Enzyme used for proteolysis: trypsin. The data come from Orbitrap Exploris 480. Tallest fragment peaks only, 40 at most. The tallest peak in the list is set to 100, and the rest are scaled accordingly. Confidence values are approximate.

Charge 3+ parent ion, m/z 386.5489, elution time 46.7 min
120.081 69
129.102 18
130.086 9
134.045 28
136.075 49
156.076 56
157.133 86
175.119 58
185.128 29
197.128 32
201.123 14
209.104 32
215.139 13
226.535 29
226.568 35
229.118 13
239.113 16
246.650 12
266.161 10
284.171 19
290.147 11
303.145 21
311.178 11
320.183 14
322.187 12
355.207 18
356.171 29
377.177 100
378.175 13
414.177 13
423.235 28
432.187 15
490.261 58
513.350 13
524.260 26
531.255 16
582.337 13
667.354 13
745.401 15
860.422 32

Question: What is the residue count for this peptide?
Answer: It contains 10 residues.

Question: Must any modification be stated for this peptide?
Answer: No modification to report.

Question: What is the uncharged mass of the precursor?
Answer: A neutral mass of 1156.625 Da follows from (m/z − 1.00728) × 3.

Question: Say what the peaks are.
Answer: y1-H2O (129.102); y1-NH3 (130.086); Y immonium (136.075); a2 (157.133); b2 (185.128); y2-H2O (266.161); y2 (284.171); int. IAH (322.187); y3 (355.207); y5 (582.337); y6 (745.401); y7 (860.422)

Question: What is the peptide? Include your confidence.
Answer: LALDYNIAHK
Estimated confidence: 0.99

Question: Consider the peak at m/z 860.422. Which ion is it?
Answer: At m/z 860.422 the ion is y7, which denotes the last 7 residues (DYNIAHK), charge 1+.

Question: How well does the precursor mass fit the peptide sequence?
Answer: The mass error is +0.7 ppm, as the calculated m/z is 386.5486.

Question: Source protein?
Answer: Diguanylate cyclase (CBS1_02115, A0ABX5QQ98), residues 727 to 736.